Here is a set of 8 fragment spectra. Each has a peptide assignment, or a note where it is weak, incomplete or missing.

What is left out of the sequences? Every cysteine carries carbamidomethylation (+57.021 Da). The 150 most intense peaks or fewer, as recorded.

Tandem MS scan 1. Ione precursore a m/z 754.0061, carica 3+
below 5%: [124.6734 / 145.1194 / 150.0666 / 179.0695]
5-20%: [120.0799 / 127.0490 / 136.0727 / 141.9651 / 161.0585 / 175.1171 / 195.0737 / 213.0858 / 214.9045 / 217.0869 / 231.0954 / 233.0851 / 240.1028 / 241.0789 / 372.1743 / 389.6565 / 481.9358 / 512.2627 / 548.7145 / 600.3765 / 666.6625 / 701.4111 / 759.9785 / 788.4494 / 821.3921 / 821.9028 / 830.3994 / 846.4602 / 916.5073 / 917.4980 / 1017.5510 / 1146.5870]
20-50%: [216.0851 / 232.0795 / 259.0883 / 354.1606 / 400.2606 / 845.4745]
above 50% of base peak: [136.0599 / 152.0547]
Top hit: EELMSS[+79.9663]DLEETAGSTSIPKR (prob. 0.60); alternatively EELMS[+79.9663]SDLEETAGSTSIPKR (prob. 0.35)
Localization is not certain.
Peaks accounted for under the best match:
y3 400.2606
b3-H2O 354.1606
y8 845.4745
b2 259.0883
y9 916.5073
y16-H3PO4 2+ 830.3994
b3 372.1743
y10 1017.5510
y6 701.4111
b2-H2O 241.0789
a2 231.0954
y5 600.3765
y7 788.4494
y9 isotope 917.4980
y1 175.1171
y11 1146.5870

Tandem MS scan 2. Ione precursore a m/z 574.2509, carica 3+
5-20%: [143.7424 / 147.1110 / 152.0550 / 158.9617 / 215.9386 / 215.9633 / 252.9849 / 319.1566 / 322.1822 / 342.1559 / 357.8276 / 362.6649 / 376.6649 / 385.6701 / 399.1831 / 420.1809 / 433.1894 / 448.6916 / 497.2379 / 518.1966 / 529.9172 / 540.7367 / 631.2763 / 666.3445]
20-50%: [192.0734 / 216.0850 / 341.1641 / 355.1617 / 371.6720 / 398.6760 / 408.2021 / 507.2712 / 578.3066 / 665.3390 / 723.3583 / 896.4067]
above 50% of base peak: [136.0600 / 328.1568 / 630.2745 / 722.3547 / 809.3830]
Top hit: TSRDTS[+79.9663]PSSGSAVSSSK (prob. 0.50); alternatively TS[+79.9663]RDTSPSSGSAVSSSK (prob. 0.25); alternatively T[+79.9663]SRDTSPSSGSAVSSSK (prob. 0.15); alternatively TSRDT[+79.9663]SPSSGSAVSSSK (prob. 0.10)
Localization is not certain.
Peaks accounted for under the best match:
y8 722.3547
b3-NH3 328.1568
y9 809.3830
b6-H3PO4 630.2745
y4 408.2021
y10 896.4067
y5 507.2712
y8 isotope 723.3583
y6 578.3066
y7 665.3390
y11 2+ 497.2379
b6-H3PO4 isotope 631.2763
y1 147.1110
y7 isotope 666.3445

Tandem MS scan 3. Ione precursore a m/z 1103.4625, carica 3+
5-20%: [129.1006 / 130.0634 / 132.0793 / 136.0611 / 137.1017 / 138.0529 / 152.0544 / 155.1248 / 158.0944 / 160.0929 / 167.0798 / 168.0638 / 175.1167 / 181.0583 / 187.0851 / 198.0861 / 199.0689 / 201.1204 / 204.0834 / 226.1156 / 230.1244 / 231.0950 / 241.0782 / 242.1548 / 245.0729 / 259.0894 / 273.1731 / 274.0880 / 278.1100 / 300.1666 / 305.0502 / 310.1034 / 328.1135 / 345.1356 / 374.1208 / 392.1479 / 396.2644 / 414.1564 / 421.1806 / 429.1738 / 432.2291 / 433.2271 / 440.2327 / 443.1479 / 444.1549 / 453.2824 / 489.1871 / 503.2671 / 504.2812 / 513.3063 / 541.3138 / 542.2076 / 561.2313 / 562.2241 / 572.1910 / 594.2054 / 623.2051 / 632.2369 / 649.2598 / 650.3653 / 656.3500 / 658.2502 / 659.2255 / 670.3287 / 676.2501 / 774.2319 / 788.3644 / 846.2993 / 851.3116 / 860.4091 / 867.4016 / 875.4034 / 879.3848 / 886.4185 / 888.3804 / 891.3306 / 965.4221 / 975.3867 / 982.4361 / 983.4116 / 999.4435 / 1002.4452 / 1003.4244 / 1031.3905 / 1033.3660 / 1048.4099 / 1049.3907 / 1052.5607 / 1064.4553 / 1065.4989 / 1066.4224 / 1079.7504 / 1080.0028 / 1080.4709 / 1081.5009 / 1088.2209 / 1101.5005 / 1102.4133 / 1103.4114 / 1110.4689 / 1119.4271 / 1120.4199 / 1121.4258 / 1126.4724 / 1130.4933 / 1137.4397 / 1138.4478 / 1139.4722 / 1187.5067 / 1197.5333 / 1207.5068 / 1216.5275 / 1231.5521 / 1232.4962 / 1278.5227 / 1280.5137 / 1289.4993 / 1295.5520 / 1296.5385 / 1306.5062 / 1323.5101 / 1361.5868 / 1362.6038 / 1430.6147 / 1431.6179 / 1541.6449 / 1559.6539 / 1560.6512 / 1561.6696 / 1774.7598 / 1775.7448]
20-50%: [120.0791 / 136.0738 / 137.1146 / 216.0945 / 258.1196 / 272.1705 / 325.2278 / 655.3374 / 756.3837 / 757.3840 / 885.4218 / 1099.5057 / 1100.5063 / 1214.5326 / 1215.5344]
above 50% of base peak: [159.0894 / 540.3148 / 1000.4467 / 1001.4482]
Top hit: WAYNNSDGGTAWISQES[+79.9663]FDVDETDSGAGLK[+8.0142] (prob. 0.75); alternatively WAYNNSDGGTAWIS[+79.9663]QESFDVDETDSGAGLK[+8.0142] (prob. 0.25)
Localization is not certain.
Peaks accounted for under the best match:
y10 1000.4467
imm. W 159.0894
y6 540.3148
y10 isotope 1001.4482
y11 1099.5057
y8 756.3837
y12 1214.5326
y3 325.2278
y9 885.4218
imm. Y 136.0738
y12 isotope 1215.5344
y11 isotope 1100.5063
internal SQ 216.0945
imm. F 120.0791
y7 655.3374
b2 258.1196
y8 isotope 757.3840
internal WI-CO 272.1705
y1-H2O 137.1146
b11-NH3 1120.4199
y1 155.1248
y10 2nd isotope 1002.4452
b11 1137.4397
y5 453.2824
b11-NH3 isotope 1121.4258
b11-H2O 1119.4271
internal SQE 345.1356
y14-H3PO4 1430.6147
y4 396.2644
y10-H2O 982.4361
y9-H2O 867.4016
b11 isotope 1138.4478
y9 isotope 886.4185
y12 2nd isotope 1216.5275
y15-H3PO4 isotope 1560.6512
y6 isotope 541.3138
b10-NH3 1049.3907
y14-H3PO4 isotope 1431.6179
b7 851.3116
y13 isotope 1362.6038
a2 230.1244
internal DE 245.0729
b10 1066.4224
b5-NH3 632.2369
y15-H3PO4 1559.6539
b3 421.1806
y10-NH3 983.4116
internal IS 201.1204
b12 1323.5101
y15-H3PO4 2nd isotope 1561.6696
b12-NH3 1306.5062
y11-H2O 1081.5009
y13 1361.5868
internal YN 278.1100
y11 2nd isotope 1101.5005
internal YNN 392.1479
y17-H3PO4 1774.7598
b10-H2O 1048.4099
y7 isotope 656.3500
internal WI 300.1666
y24-NH3 2+ 1278.5227
b5 649.2598
internal ET 231.0950
y12-NH3 1197.5333
imm. W isotope 160.0929
internal WI-CO isotope 273.1731
y17-H3PO4 isotope 1775.7448
internal SQ-H2O 198.0861
internal NSDG 374.1208

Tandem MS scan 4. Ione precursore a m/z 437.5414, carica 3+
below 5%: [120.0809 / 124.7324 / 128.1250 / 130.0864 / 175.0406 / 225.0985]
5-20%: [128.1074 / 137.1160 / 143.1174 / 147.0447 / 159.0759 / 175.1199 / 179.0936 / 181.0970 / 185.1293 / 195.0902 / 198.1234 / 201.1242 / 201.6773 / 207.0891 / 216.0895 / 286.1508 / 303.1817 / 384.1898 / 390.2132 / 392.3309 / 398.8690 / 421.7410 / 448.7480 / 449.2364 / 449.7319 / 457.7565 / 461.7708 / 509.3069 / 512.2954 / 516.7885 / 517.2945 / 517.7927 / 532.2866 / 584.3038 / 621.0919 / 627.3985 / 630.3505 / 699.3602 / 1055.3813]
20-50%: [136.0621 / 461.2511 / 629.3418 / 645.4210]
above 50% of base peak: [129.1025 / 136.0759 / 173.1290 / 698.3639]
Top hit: SLGEKS[+79.9663]PAASGAR (prob. 0.85); alternatively S[+79.9663]LGEKSPAASGAR (prob. 0.10)
Localization is not certain.
Peaks accounted for under the best match:
a2 173.1290
y8-H3PO4 698.3639
y7 629.3418
y5 461.2511
y4 390.2132
internal PAASG 384.1898
y1 175.1199
y6 532.2866
b2 201.1242
y3 303.1817
b6-H3PO4 584.3038
y8-H3PO4 isotope 699.3602
y7 isotope 630.3505
y3-NH3 286.1508

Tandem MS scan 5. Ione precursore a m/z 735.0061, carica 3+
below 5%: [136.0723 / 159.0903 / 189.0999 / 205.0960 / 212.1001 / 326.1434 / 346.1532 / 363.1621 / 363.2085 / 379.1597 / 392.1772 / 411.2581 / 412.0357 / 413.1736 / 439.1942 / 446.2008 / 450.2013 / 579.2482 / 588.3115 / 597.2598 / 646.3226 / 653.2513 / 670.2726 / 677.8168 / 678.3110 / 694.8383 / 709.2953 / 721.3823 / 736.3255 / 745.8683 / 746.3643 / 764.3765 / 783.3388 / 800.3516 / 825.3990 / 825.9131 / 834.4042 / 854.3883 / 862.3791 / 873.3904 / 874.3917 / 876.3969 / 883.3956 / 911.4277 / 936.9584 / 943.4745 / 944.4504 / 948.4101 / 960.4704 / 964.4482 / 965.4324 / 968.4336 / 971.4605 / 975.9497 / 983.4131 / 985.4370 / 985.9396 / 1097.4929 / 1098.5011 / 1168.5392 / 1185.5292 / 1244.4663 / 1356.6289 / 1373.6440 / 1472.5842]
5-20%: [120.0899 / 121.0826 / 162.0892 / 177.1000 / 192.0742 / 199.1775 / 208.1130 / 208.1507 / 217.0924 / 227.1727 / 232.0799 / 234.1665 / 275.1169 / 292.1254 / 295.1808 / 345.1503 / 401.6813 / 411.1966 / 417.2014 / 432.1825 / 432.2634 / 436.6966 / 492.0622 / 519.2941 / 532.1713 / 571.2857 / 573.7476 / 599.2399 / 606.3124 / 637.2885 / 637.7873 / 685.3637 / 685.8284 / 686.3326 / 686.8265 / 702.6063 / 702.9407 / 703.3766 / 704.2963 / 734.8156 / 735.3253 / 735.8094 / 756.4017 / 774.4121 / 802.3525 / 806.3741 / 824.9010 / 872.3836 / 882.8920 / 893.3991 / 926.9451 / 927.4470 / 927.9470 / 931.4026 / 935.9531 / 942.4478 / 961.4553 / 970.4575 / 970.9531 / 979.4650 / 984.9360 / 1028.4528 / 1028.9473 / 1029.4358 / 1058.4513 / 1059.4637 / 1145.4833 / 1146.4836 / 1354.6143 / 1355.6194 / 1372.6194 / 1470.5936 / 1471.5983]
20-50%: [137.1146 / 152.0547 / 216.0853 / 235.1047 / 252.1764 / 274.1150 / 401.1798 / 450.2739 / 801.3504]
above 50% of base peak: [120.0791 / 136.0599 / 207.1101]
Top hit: FSGFSAK[+8.0142]PNNSGEAPSS[+79.9663]PTPK[+8.0142] (prob. 0.95)
Peaks accounted for:
imm. F 120.0791
a2 207.1101
y7 801.3504
y1-H2O 137.1146
y2 252.1764
b3-H2O 274.1150
b2 235.1047
y7 2+ 401.1798
y4 450.2739
b3 292.1254
y5-H3PO4 519.2941
a4 411.1966
y7 isotope 802.3525
y4-H2O 432.2634
y8 872.3836
y7-H3PO4 703.3766
y10 1058.4513
b2-H2O 217.0924
y14 1470.5936
y14-H3PO4 1372.6194
y20 2+ 1028.4528
internal AK[+8.0142] 208.1507
y14 isotope 1471.5983
y2-H2O 234.1665
y19 2+ 984.9360
y11 isotope 1146.4836
imm. F isotope 121.0826
y19-H3PO4 2+ 935.9531
y7 2+ isotope 401.6813
internal GF-CO 177.1000
y8-H3PO4 774.4121
y20 2+ 2nd isotope 1029.4358
y17 2+ 882.8920
a2 isotope 208.1130
internal PNNSGE 599.2399
y8 2+ 436.6966
y10 isotope 1059.4637
b3-H2O isotope 275.1169
internal SAK[+8.0142] 295.1808
y20-H3PO4 2+ 979.4650
y6 704.2963
y11 1145.4833
y20 2+ isotope 1028.9473
y17 2+ isotope 883.3956
y10-H3PO4 960.4704
y14-H3PO4 isotope 1373.6440
y9-H2O 983.4131
internal PN 212.1001
y17-NH3 2+ 874.3917
internal SGFS 379.1597
y14 2nd isotope 1472.5842
y8 isotope 873.3904
y19 2+ 2nd isotope 985.9396
y19 2+ isotope 985.4370
internal GFSA 363.1621
b6-H2O 579.2482
y8-H2O 854.3883
b6 597.2598
internal PNNS 413.1736
y7-H2O 2+ 392.1772
b12-NH3 1185.5292
internal PNN 326.1434
internal GF 205.0960
b20-H3PO4 2+ 975.9497
b9 944.4504
y7-H2O 783.3388
b4 439.1942

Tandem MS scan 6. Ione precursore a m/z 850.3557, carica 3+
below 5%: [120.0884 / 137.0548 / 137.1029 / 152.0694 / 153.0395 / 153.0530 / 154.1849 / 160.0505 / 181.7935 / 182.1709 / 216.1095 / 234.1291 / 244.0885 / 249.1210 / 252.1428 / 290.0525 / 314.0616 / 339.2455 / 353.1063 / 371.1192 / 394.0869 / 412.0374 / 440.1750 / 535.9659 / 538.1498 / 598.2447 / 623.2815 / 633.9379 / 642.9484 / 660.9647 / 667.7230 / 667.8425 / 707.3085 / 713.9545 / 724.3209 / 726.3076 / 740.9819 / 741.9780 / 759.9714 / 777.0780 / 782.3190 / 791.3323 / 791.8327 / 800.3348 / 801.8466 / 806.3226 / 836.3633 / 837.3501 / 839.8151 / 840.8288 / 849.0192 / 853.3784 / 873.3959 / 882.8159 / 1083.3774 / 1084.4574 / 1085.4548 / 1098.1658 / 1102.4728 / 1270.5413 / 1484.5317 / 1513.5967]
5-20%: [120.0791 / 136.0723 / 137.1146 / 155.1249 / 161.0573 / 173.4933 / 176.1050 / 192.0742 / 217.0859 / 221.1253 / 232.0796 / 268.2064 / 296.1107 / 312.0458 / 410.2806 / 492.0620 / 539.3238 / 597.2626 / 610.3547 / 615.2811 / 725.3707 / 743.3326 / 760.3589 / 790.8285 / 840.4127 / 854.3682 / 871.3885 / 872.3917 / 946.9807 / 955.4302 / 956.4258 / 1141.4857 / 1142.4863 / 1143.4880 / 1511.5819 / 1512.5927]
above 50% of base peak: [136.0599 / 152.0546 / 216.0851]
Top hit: FTDK[+8.0142]DQQPS[+79.9663]GSEGEDDDAEAALK[+8.0142] (prob. 0.55); alternatively FTDK[+8.0142]DQQPSGS[+79.9663]EGEDDDAEAALK[+8.0142] (prob. 0.40)
Localization is not certain.
Peaks accounted for under the best match:
b7 871.3885
y11 1141.4857
imm. F 120.0791
b7 isotope 872.3917
y9 955.4302
a2 221.1253
y11 isotope 1142.4863
b6 743.3326
y4 410.2806
y7 725.3707
y6 610.3547
b7-NH3 854.3682
y2 268.2064
y11 2nd isotope 1143.4880
y9 isotope 956.4258
y16-H3PO4 2+ 790.8285
y1-H2O 137.1146
y8 840.4127
b5 615.2811
b5-H2O 597.2626
y5 539.3238
y1 155.1249
y3 339.2455
b7-H2O 853.3784
y16-H3PO4 2+ isotope 791.3323
y12 1270.5413
b2 249.1210
y16 2+ 839.8151
b15-H3PO4 2+ 806.3226
b7 2nd isotope 873.3959
internal PS[+79.9663]GSE 538.1498
b6-NH3 726.3076
y16-H3PO4 2+ 2nd isotope 791.8327
b5-NH3 598.2447
y10 1084.4574
y10 isotope 1085.4548

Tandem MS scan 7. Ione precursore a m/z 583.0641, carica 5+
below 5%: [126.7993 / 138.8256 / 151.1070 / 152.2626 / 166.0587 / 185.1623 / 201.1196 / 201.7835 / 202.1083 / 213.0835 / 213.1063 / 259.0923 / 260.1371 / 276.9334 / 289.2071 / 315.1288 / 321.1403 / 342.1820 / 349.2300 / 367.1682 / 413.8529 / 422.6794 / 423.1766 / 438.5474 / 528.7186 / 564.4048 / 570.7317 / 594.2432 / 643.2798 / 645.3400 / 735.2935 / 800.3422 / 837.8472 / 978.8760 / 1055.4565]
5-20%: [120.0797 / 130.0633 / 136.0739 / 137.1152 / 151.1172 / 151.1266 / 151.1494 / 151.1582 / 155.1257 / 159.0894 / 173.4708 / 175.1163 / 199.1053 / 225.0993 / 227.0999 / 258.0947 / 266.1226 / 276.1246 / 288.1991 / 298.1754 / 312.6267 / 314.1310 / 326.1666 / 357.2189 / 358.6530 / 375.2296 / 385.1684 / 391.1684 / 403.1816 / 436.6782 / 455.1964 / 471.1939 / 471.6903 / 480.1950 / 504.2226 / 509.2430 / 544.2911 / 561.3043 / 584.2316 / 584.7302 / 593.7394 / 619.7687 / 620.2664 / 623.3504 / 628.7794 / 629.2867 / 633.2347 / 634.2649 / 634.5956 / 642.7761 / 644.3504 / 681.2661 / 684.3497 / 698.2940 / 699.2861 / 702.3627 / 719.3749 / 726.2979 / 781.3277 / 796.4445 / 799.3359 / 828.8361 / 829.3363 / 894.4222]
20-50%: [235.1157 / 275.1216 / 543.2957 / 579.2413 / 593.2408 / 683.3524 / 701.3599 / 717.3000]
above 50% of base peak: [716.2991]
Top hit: HHQTPDPHQEENHSPEVIGTWS[+79.9663]LR (prob. 0.90); alternatively HHQTPDPHQEENHSPEVIGT[+79.9663]WSLR (prob. 0.05)
Localization is not certain.
Peaks accounted for under the best match:
b6 716.2991
b2 275.1216
y6-H3PO4 701.3599
y4-H3PO4 543.2957
b6 isotope 717.3000
internal PH 235.1157
y3-H3PO4 357.2189
internal PE 227.0999
b16 3+ 634.2649
imm. W 159.0894
internal PEV 326.1666
y6-H3PO4 isotope 702.3627
y2 288.1991
y1 175.1163
b3-H2O 385.1684
y6-H2O 781.3277
b4 504.2226
y6 799.3359
b6-H2O 698.2940
y6-H2O 2+ 391.1684
y4-H3PO4 isotope 544.2911
b3 403.1816
b6-NH3 699.2861
internal TP 199.1053
b14-NH3 2+ 829.3363
y5-H3PO4 644.3504
internal HQ 266.1226
b2 isotope 276.1246
y3 455.1964
y4-NH3 2+ 312.6267
y7-H2O 894.4222
b14-H2O 2+ 828.8361
b6 2+ 358.6530
b16 3+ isotope 634.5956
internal HS 225.0993
internal TPD 314.1310
y2 isotope 289.2071
b14 2+ 837.8472
internal PHQEEN 735.2935
y6 isotope 800.3422
internal EE 259.0923
internal PD 213.0835
y4 2+ 321.1403
internal HQT 367.1682

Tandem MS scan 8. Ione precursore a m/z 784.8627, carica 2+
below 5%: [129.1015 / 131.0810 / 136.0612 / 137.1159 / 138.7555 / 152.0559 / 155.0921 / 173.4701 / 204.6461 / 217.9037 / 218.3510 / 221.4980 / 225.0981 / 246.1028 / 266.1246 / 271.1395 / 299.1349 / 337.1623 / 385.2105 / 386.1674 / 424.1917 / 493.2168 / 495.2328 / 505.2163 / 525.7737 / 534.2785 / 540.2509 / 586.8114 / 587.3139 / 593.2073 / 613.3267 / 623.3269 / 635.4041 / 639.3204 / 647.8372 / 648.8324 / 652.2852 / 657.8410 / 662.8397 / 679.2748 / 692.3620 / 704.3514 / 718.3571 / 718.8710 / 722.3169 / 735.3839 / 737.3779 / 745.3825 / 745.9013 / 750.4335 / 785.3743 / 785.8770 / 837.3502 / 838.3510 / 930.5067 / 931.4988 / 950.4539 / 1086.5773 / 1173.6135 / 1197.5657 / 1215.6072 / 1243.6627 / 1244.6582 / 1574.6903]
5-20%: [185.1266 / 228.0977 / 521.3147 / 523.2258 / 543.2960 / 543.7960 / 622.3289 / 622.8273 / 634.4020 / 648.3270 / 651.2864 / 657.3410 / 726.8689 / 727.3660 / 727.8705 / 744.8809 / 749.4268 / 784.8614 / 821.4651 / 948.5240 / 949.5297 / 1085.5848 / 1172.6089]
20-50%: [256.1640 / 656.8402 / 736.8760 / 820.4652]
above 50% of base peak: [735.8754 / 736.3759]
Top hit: SAS[+79.9663]ASHQADIK[+8.0142]EAR[+10.0083] (prob. 0.98)
Peaks accounted for:
parent-H3PO4 2+ 735.8754
parent-H3PO4 2+ isotope 736.3759
parent-H3PO4 2+ 2nd isotope 736.8760
y12-H3PO4 2+ 656.8402
y7 820.4652
y2 256.1640
y8 948.5240
y5 634.4020
y12-H3PO4 2+ isotope 657.3410
y11 2+ 622.3289
y9 2+ 543.2960
b3-H3PO4 228.0977
y9 1085.5848
y6 749.4268
parent 2+ 784.8614
y1 185.1266
y8 isotope 949.5297
y10 1172.6089
y9 2+ isotope 543.7960
b7-H3PO4 651.2864
y11 2+ isotope 622.8273
b6-H3PO4 523.2258
y7 isotope 821.4651
y4 521.3147
b9-H3PO4 837.3502
y10 2+ 586.8114
y9 isotope 1086.5773
y11 1243.6627
y12-H3PO4 2+ 2nd isotope 657.8410
y10 isotope 1173.6135
b5-H3PO4 386.1674
b4-H3PO4 299.1349
y11 2+ 2nd isotope 623.3269
y8-H2O 930.5067
parent 2+ 2nd isotope 785.8770
y3 385.2105
b7-H3PO4 isotope 652.2852
y8-NH3 931.4988
y13-H3PO4 2+ 692.3620
internal SH 225.0981
parent 2+ isotope 785.3743
b9-H3PO4 isotope 838.3510
y11 isotope 1244.6582
y10 2+ isotope 587.3139
y5 isotope 635.4041
internal HQ 266.1246
internal ASHQ 424.1917
b8-H3PO4 722.3169
y6 isotope 750.4335
parent-H3PO4 2+ 3rd isotope 737.3779
y11-H2O 2+ 613.3267
internal HQA 337.1623
a2 131.0810

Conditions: The sample originates from Homo sapiens. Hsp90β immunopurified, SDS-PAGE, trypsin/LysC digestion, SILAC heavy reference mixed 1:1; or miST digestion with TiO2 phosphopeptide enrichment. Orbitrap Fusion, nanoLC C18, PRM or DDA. Measured on Orbitrap Fusion.